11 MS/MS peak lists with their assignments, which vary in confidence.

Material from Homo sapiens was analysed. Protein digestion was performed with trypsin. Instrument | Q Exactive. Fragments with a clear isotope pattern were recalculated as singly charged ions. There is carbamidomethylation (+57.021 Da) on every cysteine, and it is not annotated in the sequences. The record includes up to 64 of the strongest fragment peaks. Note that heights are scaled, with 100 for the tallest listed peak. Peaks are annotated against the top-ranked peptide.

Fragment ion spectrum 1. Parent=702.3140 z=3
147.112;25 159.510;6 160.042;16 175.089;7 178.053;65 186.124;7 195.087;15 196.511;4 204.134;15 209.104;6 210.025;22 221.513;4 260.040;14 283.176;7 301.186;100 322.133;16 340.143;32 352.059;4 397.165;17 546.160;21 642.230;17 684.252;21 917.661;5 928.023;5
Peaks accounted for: {"y1": 147.112, "a2": 175.089, "y2-H2O": 186.124, "int(HG)": 195.087, "y2": 204.134, "int(AH)": 209.104, "y3-H2O": 283.176, "y3": 301.186, "b3-H2O": 322.133, "b3": 340.143, "b4": 397.165}
Interpretation: MAHGYGEESEEERGLEPGK 90%
PTMs: none
Neutral mass: 2103.920 Da

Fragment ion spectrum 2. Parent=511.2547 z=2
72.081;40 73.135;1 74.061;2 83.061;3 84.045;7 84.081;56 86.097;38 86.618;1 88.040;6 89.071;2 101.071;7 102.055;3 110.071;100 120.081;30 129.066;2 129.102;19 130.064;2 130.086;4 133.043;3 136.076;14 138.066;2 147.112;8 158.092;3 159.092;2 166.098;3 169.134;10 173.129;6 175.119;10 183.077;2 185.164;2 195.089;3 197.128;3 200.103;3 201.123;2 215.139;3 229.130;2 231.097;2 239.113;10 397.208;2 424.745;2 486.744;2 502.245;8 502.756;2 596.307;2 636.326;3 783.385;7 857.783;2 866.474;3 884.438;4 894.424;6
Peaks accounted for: {"immonium T": 74.061, "immonium Q-NH3": 84.045, "immonium Q": 101.071, "immonium H": 110.071, "immonium F": 120.081, "y1-NH3": 158.092, "immonium W": 159.092, "y1": 175.119, "b2": 239.113, "parent-H2O²⁺": 502.245, "y4": 636.326, "y5": 783.385, "y6": 884.438}
Interpretation: HTFWQFR 55%; or none of these 45%
Neutral mass: 1020.495 Da

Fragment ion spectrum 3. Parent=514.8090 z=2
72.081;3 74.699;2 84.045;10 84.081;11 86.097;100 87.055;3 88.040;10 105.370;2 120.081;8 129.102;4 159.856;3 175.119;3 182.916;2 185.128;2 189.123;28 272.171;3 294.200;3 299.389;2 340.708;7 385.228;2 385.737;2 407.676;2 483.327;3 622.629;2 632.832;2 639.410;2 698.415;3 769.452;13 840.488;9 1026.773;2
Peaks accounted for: nothing assigned
Interpretation: unknown
Neutral mass: 1027.603 Da

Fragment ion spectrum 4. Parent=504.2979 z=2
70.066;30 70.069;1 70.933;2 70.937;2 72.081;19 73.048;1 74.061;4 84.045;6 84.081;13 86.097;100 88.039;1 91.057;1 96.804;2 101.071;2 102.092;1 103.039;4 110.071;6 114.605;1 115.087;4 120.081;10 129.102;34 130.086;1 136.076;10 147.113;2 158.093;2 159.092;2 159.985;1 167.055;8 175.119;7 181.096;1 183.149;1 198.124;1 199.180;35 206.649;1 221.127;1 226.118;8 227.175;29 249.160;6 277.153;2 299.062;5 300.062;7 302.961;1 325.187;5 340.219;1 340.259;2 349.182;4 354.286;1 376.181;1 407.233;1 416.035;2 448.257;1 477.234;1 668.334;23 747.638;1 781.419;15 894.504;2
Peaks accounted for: {"immonium T": 74.061, "immonium L/I": 86.097, "immonium F": 120.081, "y1-NH3": 158.093, "y1": 175.119, "a2": 199.180, "b2": 227.175, "b3": 340.259, "y6": 668.334, "y7": 781.419, "y8": 894.504}
Interpretation: ILLTFSTGR 45%; or none of these 55%
Neutral mass: 1006.581 Da

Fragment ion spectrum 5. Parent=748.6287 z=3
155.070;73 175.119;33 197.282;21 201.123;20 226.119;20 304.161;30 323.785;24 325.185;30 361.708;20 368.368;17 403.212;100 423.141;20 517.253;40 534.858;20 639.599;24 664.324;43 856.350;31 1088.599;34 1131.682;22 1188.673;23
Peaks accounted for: nothing assigned
Interpretation: unidentified
Neutral mass: 2242.864 Da

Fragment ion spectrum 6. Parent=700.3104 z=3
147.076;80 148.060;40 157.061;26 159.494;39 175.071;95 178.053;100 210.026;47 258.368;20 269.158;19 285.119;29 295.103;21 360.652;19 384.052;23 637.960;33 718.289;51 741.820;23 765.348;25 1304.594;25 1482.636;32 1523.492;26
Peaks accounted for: nothing assigned
Interpretation: unidentified
Neutral mass: 2097.909 Da

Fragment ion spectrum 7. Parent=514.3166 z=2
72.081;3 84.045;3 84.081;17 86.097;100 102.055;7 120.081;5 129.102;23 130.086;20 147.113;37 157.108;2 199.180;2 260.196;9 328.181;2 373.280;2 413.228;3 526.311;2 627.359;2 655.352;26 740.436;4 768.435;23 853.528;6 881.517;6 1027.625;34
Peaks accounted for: {"immonium E-H2O": 84.045, "immonium K-NH3": 84.081, "immonium L/I": 86.097, "immonium E": 102.055, "y1-H2O": 129.102, "y1-NH3": 130.086, "y1": 147.113, "y2": 260.196, "b6²⁺": 328.181, "y3": 373.280, "b4": 413.228, "b5": 526.311, "a6": 627.359, "b6": 655.352, "a7": 740.436, "b7": 768.435, "a8": 853.528, "b8": 881.517, "parent": 1027.625}
Interpretation: RQGALELIK 90%
PTMs: none
Neutral mass: 1026.619 Da

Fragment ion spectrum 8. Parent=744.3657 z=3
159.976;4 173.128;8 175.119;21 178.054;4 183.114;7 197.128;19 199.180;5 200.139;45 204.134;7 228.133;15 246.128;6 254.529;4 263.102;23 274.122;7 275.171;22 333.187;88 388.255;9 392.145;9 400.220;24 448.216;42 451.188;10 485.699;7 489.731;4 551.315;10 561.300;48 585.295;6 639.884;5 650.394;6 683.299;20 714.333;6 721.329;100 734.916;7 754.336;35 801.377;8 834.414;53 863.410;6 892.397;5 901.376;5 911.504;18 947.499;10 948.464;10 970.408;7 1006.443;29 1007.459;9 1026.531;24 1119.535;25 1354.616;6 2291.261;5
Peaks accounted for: nothing assigned
Interpretation: unidentified
Neutral mass: 2230.075 Da

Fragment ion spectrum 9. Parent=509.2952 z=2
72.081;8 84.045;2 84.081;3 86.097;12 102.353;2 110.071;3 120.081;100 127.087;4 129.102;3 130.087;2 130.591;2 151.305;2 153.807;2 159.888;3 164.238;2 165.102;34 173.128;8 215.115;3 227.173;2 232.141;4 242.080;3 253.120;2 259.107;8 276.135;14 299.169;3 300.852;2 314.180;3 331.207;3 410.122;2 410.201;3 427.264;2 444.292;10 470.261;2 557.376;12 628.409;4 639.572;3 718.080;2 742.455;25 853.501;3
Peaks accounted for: nothing assigned
Interpretation: no reliable match
Neutral mass: 1016.576 Da

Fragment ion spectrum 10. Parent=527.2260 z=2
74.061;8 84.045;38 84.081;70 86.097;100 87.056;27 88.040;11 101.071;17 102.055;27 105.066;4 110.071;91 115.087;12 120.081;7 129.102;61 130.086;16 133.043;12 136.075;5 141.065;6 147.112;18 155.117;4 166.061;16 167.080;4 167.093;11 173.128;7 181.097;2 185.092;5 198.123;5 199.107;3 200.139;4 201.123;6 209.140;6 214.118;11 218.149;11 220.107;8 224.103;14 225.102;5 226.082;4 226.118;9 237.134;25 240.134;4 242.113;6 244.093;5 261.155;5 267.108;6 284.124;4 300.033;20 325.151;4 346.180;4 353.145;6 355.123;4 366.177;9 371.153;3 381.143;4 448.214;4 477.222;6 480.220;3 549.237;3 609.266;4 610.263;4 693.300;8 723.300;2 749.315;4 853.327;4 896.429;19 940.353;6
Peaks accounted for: {"immonium E-H2O": 84.045, "immonium L/I": 86.097, "immonium N": 87.056, "immonium E": 102.055, "immonium C(cam)": 133.043, "a2": 173.128, "b2": 201.123, "y3": 346.180, "y4": 477.222, "y6": 693.300, "y7": 853.327, "y8": 940.353}
Interpretation: LSCSEMNGR 60%; or none of these 40%
Neutral mass: 1052.437 Da

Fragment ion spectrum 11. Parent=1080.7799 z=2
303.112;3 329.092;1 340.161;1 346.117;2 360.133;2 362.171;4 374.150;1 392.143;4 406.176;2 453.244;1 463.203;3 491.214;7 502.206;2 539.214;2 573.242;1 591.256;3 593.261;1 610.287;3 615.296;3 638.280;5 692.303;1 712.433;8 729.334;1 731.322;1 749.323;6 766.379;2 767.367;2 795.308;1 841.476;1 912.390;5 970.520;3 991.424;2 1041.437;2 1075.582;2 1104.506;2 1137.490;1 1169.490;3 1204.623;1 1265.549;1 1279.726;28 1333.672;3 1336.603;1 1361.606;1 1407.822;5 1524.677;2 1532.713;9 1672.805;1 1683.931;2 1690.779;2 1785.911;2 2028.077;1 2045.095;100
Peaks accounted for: nothing assigned
Interpretation: not identified
Neutral mass: 2159.545 Da